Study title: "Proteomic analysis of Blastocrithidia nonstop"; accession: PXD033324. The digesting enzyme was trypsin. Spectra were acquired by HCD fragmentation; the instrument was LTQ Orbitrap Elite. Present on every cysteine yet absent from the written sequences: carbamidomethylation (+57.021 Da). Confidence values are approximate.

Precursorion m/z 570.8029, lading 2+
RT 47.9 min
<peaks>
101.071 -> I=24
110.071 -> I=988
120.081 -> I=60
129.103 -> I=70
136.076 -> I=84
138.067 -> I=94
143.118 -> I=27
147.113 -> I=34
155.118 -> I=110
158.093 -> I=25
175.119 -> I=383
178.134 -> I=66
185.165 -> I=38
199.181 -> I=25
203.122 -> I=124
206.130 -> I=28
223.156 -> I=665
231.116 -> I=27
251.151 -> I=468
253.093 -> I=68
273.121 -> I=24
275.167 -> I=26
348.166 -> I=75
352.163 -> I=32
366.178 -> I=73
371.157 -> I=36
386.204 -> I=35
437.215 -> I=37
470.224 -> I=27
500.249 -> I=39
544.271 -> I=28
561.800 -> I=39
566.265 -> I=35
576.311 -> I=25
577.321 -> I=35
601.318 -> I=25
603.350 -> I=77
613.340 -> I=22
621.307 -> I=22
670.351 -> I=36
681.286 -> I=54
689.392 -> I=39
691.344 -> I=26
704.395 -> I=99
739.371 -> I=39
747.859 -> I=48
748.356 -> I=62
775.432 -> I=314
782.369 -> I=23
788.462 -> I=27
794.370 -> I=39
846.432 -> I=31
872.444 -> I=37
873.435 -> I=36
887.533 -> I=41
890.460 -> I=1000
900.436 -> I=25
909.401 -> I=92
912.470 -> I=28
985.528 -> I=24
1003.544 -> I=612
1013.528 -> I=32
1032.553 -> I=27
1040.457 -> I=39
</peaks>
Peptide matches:
1) HLDATTVLDR (0.99)
Formula: C48H81N15O17
Theoretical neutral mass: 1139.5935 Da
Mass error: -2.0 ppm
Explained intensity: 72%
Cleavages seen: 6 of 9
Peptide ends: one end was not made by the enzyme
Order taken from the database: T6-D9
Peak identities:
- 110.07: imm H
- 158.09: y1-NH3
- 175.12: y1
- 223.16: a2
- 251.15: b2
- 273.12: y2-NH3
- 348.17: b3-H2O
- 366.18: b3
- 386.20: y3-NH3
- 437.22: b4
- 561.80: parent-H2O++
- 603.35: y5
- 704.40: y6
- 775.43: y7
- 872.44: y8-H2O
- 873.44: y8-NH3
- 890.46: y8
- 985.53: y9-H2O
- 1003.54: y9